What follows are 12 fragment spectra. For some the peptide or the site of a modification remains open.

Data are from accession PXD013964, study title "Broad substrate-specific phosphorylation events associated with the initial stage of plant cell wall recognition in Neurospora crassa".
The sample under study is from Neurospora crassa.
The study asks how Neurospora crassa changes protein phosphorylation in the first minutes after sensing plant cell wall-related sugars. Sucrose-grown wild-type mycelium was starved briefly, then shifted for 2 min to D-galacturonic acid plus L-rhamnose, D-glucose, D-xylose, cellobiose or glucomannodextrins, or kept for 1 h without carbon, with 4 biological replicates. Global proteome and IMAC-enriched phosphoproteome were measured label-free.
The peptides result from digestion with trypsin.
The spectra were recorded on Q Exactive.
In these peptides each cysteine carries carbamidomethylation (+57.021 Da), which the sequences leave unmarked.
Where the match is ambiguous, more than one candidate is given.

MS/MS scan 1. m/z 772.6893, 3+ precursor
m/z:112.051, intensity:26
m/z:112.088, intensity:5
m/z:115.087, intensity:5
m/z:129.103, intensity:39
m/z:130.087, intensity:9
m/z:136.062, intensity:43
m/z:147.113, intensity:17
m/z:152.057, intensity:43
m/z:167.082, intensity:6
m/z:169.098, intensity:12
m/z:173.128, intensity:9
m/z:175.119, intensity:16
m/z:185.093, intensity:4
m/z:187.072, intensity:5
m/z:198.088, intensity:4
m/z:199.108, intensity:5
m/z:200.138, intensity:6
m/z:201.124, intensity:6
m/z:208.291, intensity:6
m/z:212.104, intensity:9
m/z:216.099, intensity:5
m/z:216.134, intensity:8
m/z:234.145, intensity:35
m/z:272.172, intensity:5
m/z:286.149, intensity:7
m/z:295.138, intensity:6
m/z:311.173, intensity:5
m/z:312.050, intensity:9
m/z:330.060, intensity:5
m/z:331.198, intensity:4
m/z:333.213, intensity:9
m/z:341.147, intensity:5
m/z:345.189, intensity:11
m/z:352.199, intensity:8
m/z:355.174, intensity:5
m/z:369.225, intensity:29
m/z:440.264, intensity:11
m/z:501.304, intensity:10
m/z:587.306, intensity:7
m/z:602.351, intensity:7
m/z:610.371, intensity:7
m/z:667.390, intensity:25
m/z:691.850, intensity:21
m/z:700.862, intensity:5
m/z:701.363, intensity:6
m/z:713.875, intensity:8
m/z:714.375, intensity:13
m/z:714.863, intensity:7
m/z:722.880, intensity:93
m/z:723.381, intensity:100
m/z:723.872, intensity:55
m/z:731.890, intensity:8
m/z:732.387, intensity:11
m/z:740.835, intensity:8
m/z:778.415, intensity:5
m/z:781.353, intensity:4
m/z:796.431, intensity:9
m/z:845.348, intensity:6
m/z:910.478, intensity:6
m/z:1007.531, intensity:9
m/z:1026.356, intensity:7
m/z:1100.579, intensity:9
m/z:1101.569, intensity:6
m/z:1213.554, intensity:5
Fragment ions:
y1: 175.12
y2: 272.17
y3: 369.23
y4: 440.26
y6: 610.37
y7: 667.39
y8: 796.43
y9: 910.48
y10: 1007.53
b2: 200.14
y3-NH3: 352.20
y8-H2O: 778.42
b3-H2O: 311.17
b4-NH3++: 185.09
b17-NH3++: 845.35
Imm-R-NH3: 112.09
Top candidate: AKEGQAQGEGATT[Phospho]PNEGGLAPPR, probability 0.55 or AKEGQAQGEGAT[Phospho]TPNEGGLAPPR, probability 0.35

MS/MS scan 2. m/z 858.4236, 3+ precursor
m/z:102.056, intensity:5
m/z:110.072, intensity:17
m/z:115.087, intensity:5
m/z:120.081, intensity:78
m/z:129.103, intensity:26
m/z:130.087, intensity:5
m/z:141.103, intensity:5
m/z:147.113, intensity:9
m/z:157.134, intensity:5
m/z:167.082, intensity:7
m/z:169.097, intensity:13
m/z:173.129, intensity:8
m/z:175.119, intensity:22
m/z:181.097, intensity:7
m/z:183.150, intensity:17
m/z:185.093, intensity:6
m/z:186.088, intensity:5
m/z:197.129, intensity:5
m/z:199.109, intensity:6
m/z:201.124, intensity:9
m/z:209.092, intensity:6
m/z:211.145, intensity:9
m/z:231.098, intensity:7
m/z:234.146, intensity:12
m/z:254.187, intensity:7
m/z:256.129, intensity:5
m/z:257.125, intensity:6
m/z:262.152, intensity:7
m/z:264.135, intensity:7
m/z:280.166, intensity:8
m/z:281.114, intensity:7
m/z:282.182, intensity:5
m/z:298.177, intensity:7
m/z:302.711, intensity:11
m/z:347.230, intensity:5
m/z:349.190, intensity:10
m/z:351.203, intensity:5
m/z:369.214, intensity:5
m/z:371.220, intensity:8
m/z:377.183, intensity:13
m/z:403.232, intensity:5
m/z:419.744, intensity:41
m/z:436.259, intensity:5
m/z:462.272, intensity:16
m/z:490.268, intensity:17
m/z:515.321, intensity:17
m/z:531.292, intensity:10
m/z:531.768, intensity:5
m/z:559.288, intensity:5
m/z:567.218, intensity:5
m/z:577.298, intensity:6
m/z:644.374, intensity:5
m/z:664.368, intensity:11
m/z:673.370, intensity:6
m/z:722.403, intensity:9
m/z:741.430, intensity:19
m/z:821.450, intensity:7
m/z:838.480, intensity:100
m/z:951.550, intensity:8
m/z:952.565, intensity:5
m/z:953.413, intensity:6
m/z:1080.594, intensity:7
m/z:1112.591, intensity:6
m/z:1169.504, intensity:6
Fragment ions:
y1: 175.12
y3: 403.23
y4: 531.29
y5: 644.37
y6: 741.43
y6++: 371.22
y7: 838.48
y7++: 419.74
y8: 951.55
y9: 1080.59
y7-NH3: 821.45
b2-H2O: 209.09
b4-H2O: 377.18
b5-H2O: 490.27
b6-H2O: 577.30
a1: 102.06
a2: 199.11
PA-CO internal: 141.10
PA internal: 169.10
LS-CO internal: 173.13
PL-CO internal: 183.15
LS internal: 201.12
PL internal: 211.15
TE internal: 231.10
PLS-H2O internal: 280.17
APL internal: 282.18
PLS internal: 298.18
APLS internal: 369.21
PPIQ internal: 436.26
PPIQLD internal: 664.37
Imm-F: 120.08
Top candidate: EPAPLSLFDGS[Phospho]PTTELPPIQLDR, probability 0.65 or EPAPLSLFDGSPTT[Phospho]ELPPIQLDR, probability 0.10 or EPAPLSLFDGSPT[Phospho]TELPPIQLDR, probability 0.05 or EPAPLS[Phospho]LFDGSPTTELPPIQLDR, probability 0.05

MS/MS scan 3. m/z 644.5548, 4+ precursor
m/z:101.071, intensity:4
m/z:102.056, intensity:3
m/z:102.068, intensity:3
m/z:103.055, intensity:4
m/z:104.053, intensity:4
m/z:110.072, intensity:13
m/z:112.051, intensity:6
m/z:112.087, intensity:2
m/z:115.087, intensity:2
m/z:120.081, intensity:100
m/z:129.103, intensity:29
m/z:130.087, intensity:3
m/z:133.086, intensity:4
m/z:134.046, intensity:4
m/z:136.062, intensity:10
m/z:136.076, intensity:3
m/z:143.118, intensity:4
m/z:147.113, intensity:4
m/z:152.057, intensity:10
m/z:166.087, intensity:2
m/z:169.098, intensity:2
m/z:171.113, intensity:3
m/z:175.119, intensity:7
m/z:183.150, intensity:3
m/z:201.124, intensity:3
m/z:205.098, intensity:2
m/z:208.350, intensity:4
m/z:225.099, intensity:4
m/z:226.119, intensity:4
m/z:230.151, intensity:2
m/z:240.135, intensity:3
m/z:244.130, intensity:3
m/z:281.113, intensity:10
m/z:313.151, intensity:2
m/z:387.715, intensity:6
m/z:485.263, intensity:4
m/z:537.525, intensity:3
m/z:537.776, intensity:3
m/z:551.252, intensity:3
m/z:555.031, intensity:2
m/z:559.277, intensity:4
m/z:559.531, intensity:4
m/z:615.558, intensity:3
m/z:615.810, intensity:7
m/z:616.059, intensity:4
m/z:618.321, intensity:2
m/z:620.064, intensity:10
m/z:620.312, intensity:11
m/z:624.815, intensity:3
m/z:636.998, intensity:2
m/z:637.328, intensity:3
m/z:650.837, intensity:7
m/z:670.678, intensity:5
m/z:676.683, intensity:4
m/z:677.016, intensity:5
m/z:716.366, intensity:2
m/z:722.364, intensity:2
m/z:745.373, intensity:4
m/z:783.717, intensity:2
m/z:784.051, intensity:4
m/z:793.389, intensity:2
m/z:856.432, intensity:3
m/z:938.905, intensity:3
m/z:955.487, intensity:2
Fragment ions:
y1: 175.12
y5: 618.32
y6++: 387.72
y12++: 650.84
y19+++: 676.68
y20+++: 722.36
b2: 244.13
y16-NH3++: 856.43
y18-NH3++: 955.49
b2-H2O: 226.12
b3-H3PO4: 313.15
b5-H3PO4: 551.25
prec-H3PO4++++: 620.06
Imm-Q: 101.07
Imm-E: 102.06
Imm-H: 110.07
Imm-R-NH3: 112.09
prec-H3PO4++++ isotope: 620.31
y19+++ isotope: 677.02
Top candidate: KDS[Phospho]HTPTSANRPGLGSDRVEQSR, probability 0.45 or KDSHT[Phospho]PTSANRPGLGSDRVEQSR, probability 0.30 or KDSHTPTS[Phospho]ANRPGLGSDRVEQSR, probability 0.05 or other, probability 0.20

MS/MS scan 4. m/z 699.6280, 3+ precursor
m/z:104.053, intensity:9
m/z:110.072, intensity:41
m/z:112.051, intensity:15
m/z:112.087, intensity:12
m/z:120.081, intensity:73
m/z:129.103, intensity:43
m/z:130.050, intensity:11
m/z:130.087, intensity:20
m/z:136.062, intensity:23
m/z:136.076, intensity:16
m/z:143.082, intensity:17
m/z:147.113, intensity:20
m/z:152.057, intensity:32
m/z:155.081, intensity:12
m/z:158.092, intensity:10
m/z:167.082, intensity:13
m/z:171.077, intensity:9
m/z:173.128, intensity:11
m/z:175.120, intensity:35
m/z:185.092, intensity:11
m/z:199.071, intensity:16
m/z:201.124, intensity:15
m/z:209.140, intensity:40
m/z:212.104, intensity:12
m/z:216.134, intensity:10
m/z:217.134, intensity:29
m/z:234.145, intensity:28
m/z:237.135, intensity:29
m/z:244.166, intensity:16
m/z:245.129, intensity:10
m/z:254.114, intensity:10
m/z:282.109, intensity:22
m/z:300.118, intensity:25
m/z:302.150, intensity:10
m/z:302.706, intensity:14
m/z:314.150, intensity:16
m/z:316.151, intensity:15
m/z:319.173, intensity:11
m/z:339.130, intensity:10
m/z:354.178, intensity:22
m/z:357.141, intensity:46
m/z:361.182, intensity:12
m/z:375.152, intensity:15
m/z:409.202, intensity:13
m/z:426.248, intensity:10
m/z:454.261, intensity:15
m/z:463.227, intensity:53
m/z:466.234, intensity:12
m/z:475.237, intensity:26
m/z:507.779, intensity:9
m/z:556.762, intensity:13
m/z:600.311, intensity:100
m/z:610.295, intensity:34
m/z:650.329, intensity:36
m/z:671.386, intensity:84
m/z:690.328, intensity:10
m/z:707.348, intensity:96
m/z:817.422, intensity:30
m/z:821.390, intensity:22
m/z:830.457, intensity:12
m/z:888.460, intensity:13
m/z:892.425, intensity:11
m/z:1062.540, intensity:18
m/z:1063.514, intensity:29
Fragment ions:
y1: 175.12
y3: 319.17
y5: 463.23
y6: 610.30
y7: 707.35
y7++: 354.18
y8: 821.39
y9: 892.43
b1: 130.05
b4: 375.15
y1-NH3: 158.09
y3-NH3: 302.15
y7-NH3: 690.33
b2-H2O: 199.07
b3-H2O: 300.12
b4-H2O: 357.14
Imm-R-NH3: 112.09
Imm-F: 120.08
Top candidate: [Acetyl]-SSTGFTS[Phospho]PFGNANPFGSSGR, probability 0.80 or [Acetyl]-SSTGFT[Phospho]SPFGNANPFGSSGR, probability 0.05 or other, probability 0.15

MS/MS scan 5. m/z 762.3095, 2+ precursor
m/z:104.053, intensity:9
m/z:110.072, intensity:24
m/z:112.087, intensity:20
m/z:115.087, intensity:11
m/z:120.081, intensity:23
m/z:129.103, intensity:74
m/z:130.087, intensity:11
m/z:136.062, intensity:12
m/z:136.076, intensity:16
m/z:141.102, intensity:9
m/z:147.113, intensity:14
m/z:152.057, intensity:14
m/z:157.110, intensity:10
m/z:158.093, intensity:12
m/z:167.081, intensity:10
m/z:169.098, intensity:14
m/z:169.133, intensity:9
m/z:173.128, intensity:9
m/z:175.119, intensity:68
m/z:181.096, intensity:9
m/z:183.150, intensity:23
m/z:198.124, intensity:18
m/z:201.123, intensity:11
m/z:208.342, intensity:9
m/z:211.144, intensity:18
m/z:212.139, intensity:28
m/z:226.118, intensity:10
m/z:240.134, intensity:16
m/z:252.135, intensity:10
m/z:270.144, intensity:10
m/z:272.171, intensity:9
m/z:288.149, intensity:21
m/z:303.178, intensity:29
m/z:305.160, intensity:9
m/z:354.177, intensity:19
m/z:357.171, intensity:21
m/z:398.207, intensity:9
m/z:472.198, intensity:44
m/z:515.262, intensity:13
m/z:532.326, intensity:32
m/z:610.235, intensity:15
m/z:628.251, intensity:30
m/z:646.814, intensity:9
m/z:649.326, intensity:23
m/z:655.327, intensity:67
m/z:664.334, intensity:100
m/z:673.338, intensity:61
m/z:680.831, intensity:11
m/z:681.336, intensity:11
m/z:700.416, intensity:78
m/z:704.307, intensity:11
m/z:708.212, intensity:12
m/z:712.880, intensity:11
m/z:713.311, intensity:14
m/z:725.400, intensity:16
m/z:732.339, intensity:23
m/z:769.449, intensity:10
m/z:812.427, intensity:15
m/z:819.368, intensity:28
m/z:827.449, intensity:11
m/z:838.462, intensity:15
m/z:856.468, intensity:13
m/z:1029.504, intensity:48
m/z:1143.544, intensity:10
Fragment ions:
y1: 175.12
y4: 532.33
y6: 700.42
b2: 288.15
y1-H2O: 157.11
y1-NH3: 158.09
y2-NH3: 305.16
y7-H3PO4: 769.45
y8-H3PO4: 856.47
y10-NH3++: 610.24
b3-H3PO4: 357.17
b4-H3PO4: 472.20
prec-H3PO4++: 713.31
Imm-M: 104.05
Imm-R-NH3: 112.09
Imm-F: 120.08
Top candidate: RMS[Phospho]DSS[Phospho]PAPLFR, probability 0.90 or RMS[Phospho]DS[Phospho]SPAPLFR, probability 0.05
Error: +0.2 ppm
Matched intensity: 29%

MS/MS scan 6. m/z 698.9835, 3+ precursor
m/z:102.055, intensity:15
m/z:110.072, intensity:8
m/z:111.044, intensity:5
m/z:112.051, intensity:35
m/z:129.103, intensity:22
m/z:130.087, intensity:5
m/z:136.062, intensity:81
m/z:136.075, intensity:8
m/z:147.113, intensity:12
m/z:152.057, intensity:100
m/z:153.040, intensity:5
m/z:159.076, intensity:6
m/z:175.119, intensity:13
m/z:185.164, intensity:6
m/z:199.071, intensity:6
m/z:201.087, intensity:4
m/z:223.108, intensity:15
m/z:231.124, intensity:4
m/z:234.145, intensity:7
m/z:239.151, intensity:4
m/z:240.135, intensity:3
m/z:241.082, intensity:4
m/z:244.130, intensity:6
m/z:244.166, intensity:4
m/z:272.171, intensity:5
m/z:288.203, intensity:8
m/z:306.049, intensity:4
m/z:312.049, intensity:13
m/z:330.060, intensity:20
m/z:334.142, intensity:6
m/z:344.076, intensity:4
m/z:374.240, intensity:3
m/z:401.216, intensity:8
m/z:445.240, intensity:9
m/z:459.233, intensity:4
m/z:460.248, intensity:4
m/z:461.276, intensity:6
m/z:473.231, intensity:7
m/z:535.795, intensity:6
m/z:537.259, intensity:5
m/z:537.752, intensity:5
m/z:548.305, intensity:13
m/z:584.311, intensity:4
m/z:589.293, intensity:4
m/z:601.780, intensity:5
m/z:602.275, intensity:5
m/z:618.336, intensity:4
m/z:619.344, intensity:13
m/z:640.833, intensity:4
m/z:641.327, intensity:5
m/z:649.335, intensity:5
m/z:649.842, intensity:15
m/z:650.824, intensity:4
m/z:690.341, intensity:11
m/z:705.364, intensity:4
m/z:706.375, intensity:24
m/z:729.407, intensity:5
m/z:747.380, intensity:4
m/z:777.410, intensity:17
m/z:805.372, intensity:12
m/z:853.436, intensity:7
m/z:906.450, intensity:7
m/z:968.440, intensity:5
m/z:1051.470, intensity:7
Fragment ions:
y1: 147.11
y3: 374.24
y4: 461.28
y5: 548.31
y6: 619.34
y7: 706.38
y8: 777.41
y9: 906.45
y1-H2O: 129.10
y1-NH3: 130.09
b2-H2O: 239.15
b2-NH3: 240.14
b6-NH3: 618.34
b7-NH3: 747.38
Imm-E: 102.06
Imm-H: 110.07
Top candidate: QKHGIAES[Phospho]EEEASASSNLK, probability 0.90
Error: +1.0 ppm
Matched intensity: 24%

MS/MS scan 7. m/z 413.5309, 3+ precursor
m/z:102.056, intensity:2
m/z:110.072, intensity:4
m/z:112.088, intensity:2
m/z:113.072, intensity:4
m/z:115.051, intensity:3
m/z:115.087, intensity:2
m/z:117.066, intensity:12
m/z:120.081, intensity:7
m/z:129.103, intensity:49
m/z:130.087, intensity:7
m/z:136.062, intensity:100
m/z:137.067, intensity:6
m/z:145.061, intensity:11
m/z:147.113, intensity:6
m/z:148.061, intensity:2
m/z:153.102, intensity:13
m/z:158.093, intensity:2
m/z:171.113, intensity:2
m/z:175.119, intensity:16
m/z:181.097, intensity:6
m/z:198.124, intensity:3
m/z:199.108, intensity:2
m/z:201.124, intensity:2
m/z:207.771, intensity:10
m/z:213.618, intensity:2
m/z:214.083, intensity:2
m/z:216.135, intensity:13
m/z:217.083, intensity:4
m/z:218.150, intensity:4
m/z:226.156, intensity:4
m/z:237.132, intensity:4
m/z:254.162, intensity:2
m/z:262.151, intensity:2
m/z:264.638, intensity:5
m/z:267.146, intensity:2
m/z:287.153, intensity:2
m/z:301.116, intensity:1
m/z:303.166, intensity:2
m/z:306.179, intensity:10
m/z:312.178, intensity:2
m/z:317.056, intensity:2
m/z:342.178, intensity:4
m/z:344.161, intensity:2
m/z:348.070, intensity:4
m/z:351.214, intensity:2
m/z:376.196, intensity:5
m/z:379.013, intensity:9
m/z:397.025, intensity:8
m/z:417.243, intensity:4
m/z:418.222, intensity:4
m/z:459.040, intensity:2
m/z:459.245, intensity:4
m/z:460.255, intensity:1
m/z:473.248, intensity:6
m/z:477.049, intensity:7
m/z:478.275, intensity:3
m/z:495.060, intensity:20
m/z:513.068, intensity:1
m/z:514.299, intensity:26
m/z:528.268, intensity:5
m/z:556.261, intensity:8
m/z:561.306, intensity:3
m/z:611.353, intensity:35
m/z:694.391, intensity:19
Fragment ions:
y1: 148.06
y3: 417.24
y4: 514.30
y5: 611.35
y5++: 306.18
b2: 145.06
y6-H3PO4: 694.39
b3-H2O: 214.08
b4-H2O: 301.12
a2: 117.07
SSK internal: 303.17
PPR internal: 351.21
Imm-E: 102.06
Imm-R-NH3: 112.09
Top candidate: SGSSKT[Phospho]PPRIE, probability 0.65 or SGS[Phospho]SKTPPRIE, probability 0.20 or SGSS[Phospho]KTPPRIE, probability 0.10

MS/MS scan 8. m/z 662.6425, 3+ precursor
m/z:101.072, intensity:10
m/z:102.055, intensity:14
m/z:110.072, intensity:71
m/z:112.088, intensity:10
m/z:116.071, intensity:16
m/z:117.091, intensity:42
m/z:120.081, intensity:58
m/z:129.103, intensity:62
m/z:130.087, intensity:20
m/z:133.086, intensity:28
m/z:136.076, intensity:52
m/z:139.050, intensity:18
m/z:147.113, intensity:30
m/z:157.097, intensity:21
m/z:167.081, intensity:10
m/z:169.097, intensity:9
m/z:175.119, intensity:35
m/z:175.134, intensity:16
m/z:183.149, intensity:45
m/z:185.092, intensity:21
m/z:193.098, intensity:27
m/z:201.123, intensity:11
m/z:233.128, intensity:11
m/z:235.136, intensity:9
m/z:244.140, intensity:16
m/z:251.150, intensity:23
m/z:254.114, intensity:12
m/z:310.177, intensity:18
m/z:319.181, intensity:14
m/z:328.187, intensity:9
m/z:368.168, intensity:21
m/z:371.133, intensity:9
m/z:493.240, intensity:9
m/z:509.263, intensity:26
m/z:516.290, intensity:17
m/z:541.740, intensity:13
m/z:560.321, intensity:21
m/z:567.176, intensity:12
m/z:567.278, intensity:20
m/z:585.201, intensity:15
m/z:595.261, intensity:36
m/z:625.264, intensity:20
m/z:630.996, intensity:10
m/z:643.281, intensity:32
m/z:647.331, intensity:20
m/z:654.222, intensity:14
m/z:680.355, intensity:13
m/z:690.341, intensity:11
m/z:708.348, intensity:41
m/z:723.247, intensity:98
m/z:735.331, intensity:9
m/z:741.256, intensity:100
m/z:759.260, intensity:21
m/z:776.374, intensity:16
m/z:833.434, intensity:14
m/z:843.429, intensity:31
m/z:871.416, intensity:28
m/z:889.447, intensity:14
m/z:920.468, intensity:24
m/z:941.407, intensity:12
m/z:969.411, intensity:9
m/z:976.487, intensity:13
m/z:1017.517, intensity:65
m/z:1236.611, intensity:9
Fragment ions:
y1: 147.11
y2: 310.18
y4: 560.32
y6: 833.43
y7: 920.47
y8: 1017.52
y8++: 509.26
b2: 244.14
b5: 585.20
b9: 969.41
y1-H2O: 129.10
y1-NH3: 130.09
b6-H2O: 654.22
b7-H2O: 741.26
b7-H2O++: 371.13
a9: 941.41
PSSWH internal: 595.26
PSSWHL internal: 708.35
Imm-H: 110.07
Imm-R-NH3: 112.09
Imm-Y: 136.08
Top candidate: RSS[Phospho]SSSSPIPSSWHLYK, probability 0.45 or RSSS[Phospho]SSSPIPSSWHLYK, probability 0.25 or RSSSS[Phospho]SSPIPSSWHLYK, probability 0.15 or RS[Phospho]SSSSSPIPSSWHLYK, probability 0.10

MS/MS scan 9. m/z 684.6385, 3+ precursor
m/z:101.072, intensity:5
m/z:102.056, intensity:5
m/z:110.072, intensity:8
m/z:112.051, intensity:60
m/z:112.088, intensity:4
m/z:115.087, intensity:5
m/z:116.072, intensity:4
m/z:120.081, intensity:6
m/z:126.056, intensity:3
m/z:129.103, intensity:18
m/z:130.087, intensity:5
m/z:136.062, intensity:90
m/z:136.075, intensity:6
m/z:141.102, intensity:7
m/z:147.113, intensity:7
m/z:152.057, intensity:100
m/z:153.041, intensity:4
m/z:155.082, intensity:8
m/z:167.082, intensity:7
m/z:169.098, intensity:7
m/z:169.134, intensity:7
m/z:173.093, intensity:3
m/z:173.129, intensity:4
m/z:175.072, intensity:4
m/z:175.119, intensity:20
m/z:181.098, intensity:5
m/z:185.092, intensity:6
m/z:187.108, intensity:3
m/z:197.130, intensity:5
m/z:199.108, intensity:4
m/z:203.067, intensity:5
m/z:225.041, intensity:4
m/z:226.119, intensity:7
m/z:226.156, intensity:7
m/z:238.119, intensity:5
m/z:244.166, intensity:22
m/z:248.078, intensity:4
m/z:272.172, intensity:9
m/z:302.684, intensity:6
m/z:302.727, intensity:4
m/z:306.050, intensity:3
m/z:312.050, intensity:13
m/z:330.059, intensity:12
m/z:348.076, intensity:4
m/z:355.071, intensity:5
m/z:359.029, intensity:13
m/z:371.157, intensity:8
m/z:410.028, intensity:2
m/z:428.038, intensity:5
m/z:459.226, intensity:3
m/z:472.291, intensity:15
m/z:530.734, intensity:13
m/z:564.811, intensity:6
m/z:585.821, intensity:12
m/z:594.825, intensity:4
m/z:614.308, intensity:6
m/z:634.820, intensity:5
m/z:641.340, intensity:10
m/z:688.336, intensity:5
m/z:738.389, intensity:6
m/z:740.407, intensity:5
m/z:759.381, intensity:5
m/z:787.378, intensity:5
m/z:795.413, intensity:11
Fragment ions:
y1: 175.12
y6: 641.34
y7: 738.39
y8: 795.41
Imm-Q: 101.07
Imm-H: 110.07
Imm-R-NH3: 112.09
Imm-Y: 136.08
Top candidate: [Gln->pyro-Glu]-QNSY[Phospho]RPPHDVGPGPSPQR, probability 0.35 or [Gln->pyro-Glu]-QNS[Phospho]YRPPHDVGPGPSPQR, probability 0.25 or RAGADGLVGS[Phospho]GNEGGGGSNGGPK with an M+1 precursor, probability 0.15 or other, probability 0.25

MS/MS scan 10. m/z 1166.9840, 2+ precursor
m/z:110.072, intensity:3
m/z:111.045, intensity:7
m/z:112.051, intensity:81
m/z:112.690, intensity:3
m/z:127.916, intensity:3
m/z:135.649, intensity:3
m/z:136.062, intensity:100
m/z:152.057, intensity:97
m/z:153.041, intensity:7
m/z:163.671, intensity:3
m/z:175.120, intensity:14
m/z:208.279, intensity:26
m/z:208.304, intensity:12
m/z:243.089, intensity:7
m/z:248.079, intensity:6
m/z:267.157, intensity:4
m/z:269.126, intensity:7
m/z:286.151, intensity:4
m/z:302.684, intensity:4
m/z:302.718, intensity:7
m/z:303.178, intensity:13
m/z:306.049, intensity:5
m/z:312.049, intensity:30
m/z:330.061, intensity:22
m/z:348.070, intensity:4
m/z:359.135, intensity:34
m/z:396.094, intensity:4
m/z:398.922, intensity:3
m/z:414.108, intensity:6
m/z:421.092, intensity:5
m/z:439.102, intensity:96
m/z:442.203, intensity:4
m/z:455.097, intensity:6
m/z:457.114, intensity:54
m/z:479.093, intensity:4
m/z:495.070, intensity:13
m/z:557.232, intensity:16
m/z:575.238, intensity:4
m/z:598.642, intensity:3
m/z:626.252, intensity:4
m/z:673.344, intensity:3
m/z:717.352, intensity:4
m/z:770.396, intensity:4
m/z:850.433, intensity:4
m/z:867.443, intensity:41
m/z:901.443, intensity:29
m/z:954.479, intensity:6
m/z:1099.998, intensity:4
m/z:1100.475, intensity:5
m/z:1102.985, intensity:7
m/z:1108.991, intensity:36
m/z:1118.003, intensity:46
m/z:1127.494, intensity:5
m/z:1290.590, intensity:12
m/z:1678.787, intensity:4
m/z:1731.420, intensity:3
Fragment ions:
y1: 175.12
y2: 303.18
y6: 717.35
y8: 901.44
y11: 1290.59
b2: 286.15
b5: 575.24
b2-NH3: 269.13
b4-H2O: 442.20
b5-H2O: 557.23
prec-H3PO4++: 1118.00
Top candidate: ERSSDETAS[Phospho]PYEPSPTSEQR, probability 0.70 or ERSSDET[Phospho]ASPYEPSPTSEQR, probability 0.15 or other, probability 0.15

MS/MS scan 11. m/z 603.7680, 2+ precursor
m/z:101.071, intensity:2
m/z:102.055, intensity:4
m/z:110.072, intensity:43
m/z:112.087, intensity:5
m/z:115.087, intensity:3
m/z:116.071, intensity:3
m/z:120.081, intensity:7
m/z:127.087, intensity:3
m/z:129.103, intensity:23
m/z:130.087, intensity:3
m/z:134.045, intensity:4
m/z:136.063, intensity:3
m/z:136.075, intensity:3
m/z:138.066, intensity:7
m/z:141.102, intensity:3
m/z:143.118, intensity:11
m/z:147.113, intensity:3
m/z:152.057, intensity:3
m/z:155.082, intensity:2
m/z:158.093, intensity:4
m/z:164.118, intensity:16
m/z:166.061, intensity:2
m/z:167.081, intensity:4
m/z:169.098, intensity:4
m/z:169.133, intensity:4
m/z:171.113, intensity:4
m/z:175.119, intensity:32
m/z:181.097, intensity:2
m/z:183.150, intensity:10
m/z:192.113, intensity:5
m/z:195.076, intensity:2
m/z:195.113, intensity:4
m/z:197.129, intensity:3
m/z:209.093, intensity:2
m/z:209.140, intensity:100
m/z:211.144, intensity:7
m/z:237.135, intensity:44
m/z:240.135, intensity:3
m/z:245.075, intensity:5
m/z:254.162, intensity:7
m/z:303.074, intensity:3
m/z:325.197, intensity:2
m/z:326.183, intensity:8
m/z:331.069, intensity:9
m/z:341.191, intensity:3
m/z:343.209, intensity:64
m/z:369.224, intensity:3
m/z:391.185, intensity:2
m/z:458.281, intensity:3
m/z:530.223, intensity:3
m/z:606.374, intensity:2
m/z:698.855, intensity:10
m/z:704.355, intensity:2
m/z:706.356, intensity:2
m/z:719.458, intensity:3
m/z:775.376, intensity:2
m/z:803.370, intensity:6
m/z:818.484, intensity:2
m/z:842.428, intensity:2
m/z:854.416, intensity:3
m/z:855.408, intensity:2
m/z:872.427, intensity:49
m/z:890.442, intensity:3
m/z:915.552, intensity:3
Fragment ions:
y1: 175.12
y3: 343.21
y6: 706.36
b2: 237.14
y1-NH3: 158.09
y3-H2O: 325.20
y3-NH3: 326.18
y7-H3PO4: 775.38
y8-H3PO4: 872.43
a2: 209.14
PA-CO internal: 141.10
PA internal: 169.10
VP-CO internal: 169.13
VP internal: 197.13
Imm-H: 110.07
Imm-R-NH3: 112.09
Imm-F: 120.08
Top candidate: HVPS[Phospho]FTDPAR, probability 0.98
Error: -1.3 ppm
Matched intensity: 64%

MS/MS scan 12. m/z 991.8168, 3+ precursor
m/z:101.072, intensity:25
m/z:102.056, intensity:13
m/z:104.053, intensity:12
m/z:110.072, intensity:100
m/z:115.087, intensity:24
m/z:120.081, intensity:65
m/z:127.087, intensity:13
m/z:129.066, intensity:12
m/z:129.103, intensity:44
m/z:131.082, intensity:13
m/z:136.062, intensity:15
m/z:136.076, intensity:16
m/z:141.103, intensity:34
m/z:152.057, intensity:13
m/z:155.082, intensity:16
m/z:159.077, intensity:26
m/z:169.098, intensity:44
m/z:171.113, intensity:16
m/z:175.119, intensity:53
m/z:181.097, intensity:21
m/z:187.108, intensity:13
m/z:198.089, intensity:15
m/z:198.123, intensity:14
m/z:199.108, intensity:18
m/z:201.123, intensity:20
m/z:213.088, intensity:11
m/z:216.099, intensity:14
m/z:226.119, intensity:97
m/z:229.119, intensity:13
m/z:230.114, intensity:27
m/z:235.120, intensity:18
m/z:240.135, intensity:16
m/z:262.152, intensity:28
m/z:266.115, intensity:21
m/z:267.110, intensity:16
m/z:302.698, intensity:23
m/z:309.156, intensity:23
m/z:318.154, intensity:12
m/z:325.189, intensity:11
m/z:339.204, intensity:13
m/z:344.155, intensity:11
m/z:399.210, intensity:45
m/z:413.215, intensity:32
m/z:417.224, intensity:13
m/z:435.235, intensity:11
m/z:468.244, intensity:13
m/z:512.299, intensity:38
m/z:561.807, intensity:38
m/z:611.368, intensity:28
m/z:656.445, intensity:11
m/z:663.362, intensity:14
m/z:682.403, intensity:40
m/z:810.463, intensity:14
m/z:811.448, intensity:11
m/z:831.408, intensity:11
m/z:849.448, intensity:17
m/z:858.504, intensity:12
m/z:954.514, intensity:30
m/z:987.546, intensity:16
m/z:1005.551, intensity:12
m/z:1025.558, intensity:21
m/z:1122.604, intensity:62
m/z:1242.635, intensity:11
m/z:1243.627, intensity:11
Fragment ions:
y1: 175.12
y6: 656.45
y8: 858.50
y9: 987.55
b9: 1005.55
y12-H3PO4: 1242.64
b6-H2O: 663.36
Imm-Q: 101.07
Imm-E: 102.06
Imm-H: 110.07
Imm-F: 120.08
Top candidate: FVPHTVPQVPTETSIS[Phospho]ADESDIAALIR, probability 0.35 or FVPHTVPQVPT[Phospho]ETSISADESDIAALIR, probability 0.05 or FVPHTVPQVPTETS[Phospho]ISADESDIAALIR, probability 0.05 or FVPHTVPQVPTET[Phospho]SISADESDIAALIR, probability 0.05 or other, probability 0.50